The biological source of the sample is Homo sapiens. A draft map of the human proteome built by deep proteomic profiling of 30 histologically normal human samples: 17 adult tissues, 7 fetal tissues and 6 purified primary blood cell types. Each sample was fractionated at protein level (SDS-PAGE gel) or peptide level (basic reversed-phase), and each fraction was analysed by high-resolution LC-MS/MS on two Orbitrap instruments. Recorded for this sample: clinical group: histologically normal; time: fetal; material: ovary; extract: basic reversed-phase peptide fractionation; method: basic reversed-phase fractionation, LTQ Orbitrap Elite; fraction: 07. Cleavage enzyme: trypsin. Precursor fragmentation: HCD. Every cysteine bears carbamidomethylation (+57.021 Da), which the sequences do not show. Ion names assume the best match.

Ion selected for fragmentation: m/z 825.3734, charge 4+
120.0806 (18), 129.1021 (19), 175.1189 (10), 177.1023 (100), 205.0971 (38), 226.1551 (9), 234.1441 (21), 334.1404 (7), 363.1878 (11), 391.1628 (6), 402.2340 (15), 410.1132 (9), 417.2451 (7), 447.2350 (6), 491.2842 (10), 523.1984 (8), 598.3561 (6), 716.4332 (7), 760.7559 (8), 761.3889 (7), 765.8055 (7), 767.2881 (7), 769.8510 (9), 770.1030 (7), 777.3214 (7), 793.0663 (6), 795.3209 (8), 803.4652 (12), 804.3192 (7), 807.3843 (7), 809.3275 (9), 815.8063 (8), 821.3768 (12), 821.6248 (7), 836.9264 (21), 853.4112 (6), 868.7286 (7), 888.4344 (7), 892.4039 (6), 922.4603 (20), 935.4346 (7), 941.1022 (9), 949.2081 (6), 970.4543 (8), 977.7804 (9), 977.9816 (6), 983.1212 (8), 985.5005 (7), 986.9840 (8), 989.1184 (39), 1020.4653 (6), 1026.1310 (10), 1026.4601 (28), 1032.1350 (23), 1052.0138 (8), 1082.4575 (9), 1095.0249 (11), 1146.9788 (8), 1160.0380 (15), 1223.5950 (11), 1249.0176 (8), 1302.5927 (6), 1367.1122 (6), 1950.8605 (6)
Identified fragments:
y2 +SK 234.1441
y3 +E 363.1878
y4 +K 491.2842
y6 +PK 716.4332
y7 +S 803.4652
y7(2+) 402.2340
y15(2+) 836.9264
y17(2+) +GN 922.4603
y18(2+) +E 986.9840
y20(2+) +SE 1095.0249
y22(2+) +KE 1223.5950
y25(3+) +CSQ 941.1022
y27(3+) +GS 989.1184
y28(3+) +E 1032.1350
b2 +GF 205.0971
b3 +E 334.1404
b4 +G 391.1628
y1-H2O 129.1021
y18-H2O(2+) 977.9816
a2 177.1023
internal-PK 226.1551
imm(F) 120.0806
Proposed sequence: GFEGSCSQKESEEGNPVRGSEEDSPKKESK (prob. 0.90)
Modified residues: only the fixed ones; Formula: C133H212N40O56S; Monoisotopic mass: 3297.4692 Da; Error: -1.4 ppm; Bond coverage: 14 of 29; From protein: 17S U2 SnRNP complex component HTATSF1 (HTATSF1, O43719); Position in protein: 475-504; Species: Homo sapiens; Precursor neutral mass: 3297.464 Da